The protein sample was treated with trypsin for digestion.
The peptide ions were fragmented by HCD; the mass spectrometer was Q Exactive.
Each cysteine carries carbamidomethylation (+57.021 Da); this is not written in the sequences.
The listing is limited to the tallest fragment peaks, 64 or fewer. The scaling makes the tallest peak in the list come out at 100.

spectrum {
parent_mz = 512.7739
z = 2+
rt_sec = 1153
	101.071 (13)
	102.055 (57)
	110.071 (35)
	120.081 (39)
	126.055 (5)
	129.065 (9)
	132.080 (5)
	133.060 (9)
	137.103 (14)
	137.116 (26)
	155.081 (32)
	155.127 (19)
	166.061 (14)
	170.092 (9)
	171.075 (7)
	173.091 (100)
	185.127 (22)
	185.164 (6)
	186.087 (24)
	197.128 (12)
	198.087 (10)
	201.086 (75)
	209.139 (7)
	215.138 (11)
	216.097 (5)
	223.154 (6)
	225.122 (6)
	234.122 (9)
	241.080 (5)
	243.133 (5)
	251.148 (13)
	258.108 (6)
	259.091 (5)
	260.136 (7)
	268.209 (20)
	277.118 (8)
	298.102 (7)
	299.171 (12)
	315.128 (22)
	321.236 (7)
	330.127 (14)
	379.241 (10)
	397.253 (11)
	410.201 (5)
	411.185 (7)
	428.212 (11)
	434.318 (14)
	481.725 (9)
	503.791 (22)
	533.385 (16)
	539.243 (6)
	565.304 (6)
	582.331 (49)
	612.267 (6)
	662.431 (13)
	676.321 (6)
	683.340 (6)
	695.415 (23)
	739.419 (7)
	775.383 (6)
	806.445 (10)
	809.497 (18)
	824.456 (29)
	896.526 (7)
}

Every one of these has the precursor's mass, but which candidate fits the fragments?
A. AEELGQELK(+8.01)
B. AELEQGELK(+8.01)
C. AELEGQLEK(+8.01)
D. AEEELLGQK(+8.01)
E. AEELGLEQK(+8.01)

A, AEELGQELK(+8.01).

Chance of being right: 99%
Explained peaks: y1 (155.127); y2 (268.209); y3 (397.253); y5 (582.331); y6 (695.415); y7 (824.456); b2 (201.086); b3 (330.127); y1-18 (137.116); y3-18 (379.241); y5-17 (565.304); y7-18 (806.445); a2 (173.091); int LGQ (299.171); int GQE (315.128); int ELGQ (428.212); Imm-Q (101.071); Imm-E (102.055)